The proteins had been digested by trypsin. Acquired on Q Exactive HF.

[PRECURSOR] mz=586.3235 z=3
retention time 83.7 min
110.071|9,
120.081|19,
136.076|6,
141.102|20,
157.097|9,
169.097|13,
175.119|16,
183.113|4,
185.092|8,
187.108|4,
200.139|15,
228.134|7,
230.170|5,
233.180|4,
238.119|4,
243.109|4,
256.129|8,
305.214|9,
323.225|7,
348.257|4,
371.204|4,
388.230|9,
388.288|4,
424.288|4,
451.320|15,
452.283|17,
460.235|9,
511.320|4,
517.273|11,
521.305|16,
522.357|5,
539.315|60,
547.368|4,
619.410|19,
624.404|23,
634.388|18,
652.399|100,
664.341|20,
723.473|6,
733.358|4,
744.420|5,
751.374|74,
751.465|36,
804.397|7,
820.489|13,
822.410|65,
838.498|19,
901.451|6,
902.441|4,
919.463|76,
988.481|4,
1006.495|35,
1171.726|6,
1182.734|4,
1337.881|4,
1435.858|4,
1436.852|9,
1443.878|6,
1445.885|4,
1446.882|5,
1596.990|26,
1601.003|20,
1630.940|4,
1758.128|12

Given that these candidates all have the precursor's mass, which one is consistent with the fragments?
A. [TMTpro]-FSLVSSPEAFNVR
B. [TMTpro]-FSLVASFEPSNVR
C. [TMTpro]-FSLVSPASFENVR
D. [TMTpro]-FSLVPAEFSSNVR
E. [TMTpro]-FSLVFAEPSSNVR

C: [TMTpro]-FSLVSPASFENVR. Matched b and y ion counts: 10 for A, 7 for B, 14 for C, 7 for D and 7 for E.

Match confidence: 99%
Assignments:
imm(F)	120.081
internal PA-CO	141.102
internal SP-CO	157.097
internal PA	169.097
y1	175.119
internal SP	185.092
internal VS	187.108
internal SPA-H2O	238.119
internal SPA	256.129
cleaved tag	305.214
y3-NH3	371.204
y3	388.230
a1	424.288
b1	452.283
y8++	460.235
a2	511.320
y4	517.273
b2-H2O	521.305
b2	539.315
a3	624.404
b3-H2O	634.388
b3	652.399
y5	664.341
a4	723.473
y6-H2O	733.358
y6	751.374
b4	751.465
y7-H2O	804.397
b5-H2O	820.489
y7	822.410
b5	838.498
y8-H2O	901.451
y8-NH3	902.441
y8	919.463
y9-H2O	988.481
y9	1006.495